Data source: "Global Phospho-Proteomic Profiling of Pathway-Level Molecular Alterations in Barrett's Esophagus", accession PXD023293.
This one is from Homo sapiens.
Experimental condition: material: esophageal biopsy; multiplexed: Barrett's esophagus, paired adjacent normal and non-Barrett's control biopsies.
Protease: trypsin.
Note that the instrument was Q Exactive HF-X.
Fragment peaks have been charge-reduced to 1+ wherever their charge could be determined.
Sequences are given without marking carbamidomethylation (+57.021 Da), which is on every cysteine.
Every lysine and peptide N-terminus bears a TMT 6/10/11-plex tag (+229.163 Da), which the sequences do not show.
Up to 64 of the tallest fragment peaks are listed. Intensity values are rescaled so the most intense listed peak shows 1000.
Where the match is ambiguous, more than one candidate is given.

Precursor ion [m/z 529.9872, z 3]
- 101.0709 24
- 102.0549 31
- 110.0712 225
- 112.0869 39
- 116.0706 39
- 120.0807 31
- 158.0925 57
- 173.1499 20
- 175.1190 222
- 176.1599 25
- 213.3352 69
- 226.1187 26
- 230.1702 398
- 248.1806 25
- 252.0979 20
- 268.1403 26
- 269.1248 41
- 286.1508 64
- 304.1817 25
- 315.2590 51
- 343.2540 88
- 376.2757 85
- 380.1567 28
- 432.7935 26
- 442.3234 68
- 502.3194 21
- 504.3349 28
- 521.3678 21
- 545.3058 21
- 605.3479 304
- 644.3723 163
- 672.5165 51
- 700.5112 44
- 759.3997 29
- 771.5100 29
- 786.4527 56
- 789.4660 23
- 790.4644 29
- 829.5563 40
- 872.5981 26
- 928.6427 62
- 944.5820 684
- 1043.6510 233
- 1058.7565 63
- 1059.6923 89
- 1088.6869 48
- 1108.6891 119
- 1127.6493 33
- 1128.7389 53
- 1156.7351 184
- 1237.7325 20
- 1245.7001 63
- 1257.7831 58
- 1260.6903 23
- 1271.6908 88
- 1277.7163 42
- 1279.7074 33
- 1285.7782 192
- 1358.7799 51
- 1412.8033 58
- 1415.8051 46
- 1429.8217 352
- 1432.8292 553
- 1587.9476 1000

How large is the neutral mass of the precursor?
1586.940 Da, which is the difference m/z − 1.00728 multiplied by 3.

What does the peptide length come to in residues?
9 residues in total.

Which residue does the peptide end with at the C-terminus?
Residue: arginine (R).

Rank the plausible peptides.
LKEDVLEQR 0.99

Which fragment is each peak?
y1 = 175.1190 | y4 = 545.3058 | y5 = 644.3723 | y6 = 759.3997 | y8 = 1245.7001 | b1 = 343.2540 | b2 = 700.5112 | b3 = 829.5563 | b4 = 944.5820 | b5 = 1043.6510 | b6 = 1156.7351 | b7 = 1285.7782 | y1-NH3 = 158.0925 | y2-NH3 = 286.1508 | a1 = 315.2590 | a2 = 672.5165 | a6 = 1128.7389 | a7 = 1257.7831 | p = 1587.9476 | immonium Q = 101.0709 | immonium E = 102.0549 | immonium R-NH3 = 112.0869 | intact tag = 230.1702